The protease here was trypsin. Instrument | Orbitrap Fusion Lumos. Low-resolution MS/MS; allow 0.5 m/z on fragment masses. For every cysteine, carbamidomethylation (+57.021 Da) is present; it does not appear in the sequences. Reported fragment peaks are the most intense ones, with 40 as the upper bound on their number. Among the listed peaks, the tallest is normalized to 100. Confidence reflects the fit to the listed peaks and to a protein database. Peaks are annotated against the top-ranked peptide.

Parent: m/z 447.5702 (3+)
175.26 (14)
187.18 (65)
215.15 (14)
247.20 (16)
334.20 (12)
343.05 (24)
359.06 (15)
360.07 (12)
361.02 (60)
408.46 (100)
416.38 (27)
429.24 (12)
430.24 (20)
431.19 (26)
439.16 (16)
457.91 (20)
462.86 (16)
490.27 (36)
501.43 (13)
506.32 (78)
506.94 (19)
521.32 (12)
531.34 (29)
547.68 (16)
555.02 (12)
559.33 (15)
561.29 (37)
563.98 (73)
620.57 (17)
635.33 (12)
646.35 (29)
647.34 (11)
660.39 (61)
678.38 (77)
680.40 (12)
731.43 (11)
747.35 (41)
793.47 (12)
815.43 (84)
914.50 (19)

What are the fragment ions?
175.26 is y(1), 416.38 is y(4), 531.34 is y(5), 678.38 is y(6), 815.43 is y(7), 408.46 is y(7)++, 914.50 is y(8), 457.91 is y(8)++, 506.32 is y(9)++, 563.98 is y(10)++, 620.57 is y(11)++, 215.15 is b(2), 187.18 is a(2)

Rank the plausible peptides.
1. TLDPVHFDGIAR, 99%

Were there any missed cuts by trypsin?
Missed sites: 0.